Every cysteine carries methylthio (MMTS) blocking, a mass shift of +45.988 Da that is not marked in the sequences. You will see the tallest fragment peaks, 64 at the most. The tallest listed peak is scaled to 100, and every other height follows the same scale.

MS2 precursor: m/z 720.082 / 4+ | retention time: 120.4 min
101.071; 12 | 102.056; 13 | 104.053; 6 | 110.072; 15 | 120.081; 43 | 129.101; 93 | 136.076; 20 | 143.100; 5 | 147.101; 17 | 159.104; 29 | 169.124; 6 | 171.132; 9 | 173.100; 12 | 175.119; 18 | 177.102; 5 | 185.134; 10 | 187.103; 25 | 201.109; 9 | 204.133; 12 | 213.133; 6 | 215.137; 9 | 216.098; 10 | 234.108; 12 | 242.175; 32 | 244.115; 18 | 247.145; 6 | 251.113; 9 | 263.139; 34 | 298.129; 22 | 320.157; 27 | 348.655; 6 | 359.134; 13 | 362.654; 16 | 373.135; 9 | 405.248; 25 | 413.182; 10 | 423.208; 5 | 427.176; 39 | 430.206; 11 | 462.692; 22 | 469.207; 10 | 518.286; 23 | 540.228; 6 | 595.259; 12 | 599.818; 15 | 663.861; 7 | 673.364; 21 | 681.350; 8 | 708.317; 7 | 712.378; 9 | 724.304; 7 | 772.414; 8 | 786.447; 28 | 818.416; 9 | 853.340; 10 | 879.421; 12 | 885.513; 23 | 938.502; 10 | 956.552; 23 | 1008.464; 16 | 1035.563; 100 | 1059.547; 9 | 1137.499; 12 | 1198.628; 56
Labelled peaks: y2 at 204.133, y6 at 518.286, y7 at 681.350, y8 at 818.416, y10 at 1059.547, b3 at 423.208, b5 at 595.259, b5^2 at 298.129, b6 at 724.304, b6^2 at 362.654, b7 at 853.340, b7^2 at 427.176, b8^2 at 462.692, y1-H2O at 129.101, int(AGS) at 216.098, immonium Q at 101.071, immonium E at 102.056, immonium H at 110.072, immonium F at 120.081, immonium Y at 136.076
Proposed sequence: REHGDEEAADGFEEFVLQHYAGSVGK (confidence 90%)
Molecular formula: C125H181N35O44
Intensity explained: 35%
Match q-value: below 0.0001
Observed mass: 2876.299 Da
Residues the ladder does not order: R1-H3, G4-D5, A9-V16, L17-Q18, A21-V24, G25-K26

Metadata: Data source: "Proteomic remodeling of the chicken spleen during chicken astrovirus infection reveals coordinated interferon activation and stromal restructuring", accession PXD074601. The sample was obtained from Gallus gallus. Conditions of this sample: strain: specific-pathogen-free White Leghorn; material: spleen; time: 4 days post-infection. For digestion, trypsin was used. For these measurements the instrument was Q Exactive.